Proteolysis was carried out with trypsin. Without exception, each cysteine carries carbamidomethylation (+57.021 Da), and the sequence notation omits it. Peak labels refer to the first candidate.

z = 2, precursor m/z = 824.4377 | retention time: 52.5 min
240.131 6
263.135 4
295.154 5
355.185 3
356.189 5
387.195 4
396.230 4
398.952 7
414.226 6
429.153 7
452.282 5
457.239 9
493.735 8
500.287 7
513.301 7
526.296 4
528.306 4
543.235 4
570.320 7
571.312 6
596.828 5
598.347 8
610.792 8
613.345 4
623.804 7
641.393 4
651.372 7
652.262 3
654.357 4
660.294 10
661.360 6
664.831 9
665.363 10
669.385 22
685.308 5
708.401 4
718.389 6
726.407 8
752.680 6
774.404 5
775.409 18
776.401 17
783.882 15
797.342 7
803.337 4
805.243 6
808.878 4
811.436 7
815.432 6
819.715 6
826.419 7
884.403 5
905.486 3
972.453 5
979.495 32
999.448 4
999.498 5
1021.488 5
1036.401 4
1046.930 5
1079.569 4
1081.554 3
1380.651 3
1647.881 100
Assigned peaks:
* 457.239 = b6
* 570.320 = b7
* 641.393 = a8
* 651.372 = b8-H2O
* 661.360 = y7
* 665.363 = y15-H2O^2+
* 669.385 = b8
* 708.401 = b9-H2O
* 718.389 = y8
* 726.407 = b9
* 775.409 = y9
* 815.432 = parent-H2O^2+
* 979.495 = y11
* 1647.881 = parent
What it could be:
  TGAAGVLVGFGGGAVSATR - 0.90
Modifications: none; Molecular formula: C71H118N22O23; Calculated mass: 1646.8740 Da; Matched intensity: 45%; Bonds covered: 7 of 18